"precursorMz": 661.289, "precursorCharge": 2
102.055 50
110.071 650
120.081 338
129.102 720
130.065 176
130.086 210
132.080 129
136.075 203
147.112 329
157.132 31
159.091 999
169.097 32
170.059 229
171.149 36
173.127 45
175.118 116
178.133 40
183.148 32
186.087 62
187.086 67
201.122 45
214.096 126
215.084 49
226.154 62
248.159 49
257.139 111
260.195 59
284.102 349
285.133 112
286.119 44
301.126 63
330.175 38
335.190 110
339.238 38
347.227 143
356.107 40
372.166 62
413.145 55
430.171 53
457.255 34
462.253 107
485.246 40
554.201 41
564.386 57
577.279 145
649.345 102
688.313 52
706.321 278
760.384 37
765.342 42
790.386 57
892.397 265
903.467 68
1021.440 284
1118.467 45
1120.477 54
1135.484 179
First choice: WNEWEDDSIK [0.99]
Calculated mass: 1320.5622 Da
Protein: Nuclear cap-binding protein complex subunit 1 (STO1, P34160)
Protein positions: 497-506
Protein's organism: Saccharomyces cerevisiae
Neutral mass: 1320.563 Da
Residues whose order the peaks leave open: none
Peak assignments: 147.112 (y1+), 260.195 (y2+), 347.227 (y3+), 462.253 (y4+), 577.279 (y5+), 706.321 (y6+), 892.397 (y7+), 1021.440 (y8+), 1135.484 (y9+), 301.126 (b2+), 430.171 (b3+), 129.102 (y1-H2O+), 130.086 (y1-NH3+), 688.313 (y6-H2O+), 1118.467 (y9-NH3+), 284.102 (b2-NH3+), 413.145 (b3-NH3+), 173.127 (int SI-CO), 201.122 (int SI), 102.055 (imm(E)), 159.091 (imm(W))

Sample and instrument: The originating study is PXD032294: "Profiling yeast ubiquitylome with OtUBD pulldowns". The sample was obtained from Saccharomyces cerevisiae. Sample details: material: whole cell lysate, affinity pulldown eluate; medium: YPD; time: mid-exponential phase. Digested with trypsin. Mass spectrometer used: Q Exactive.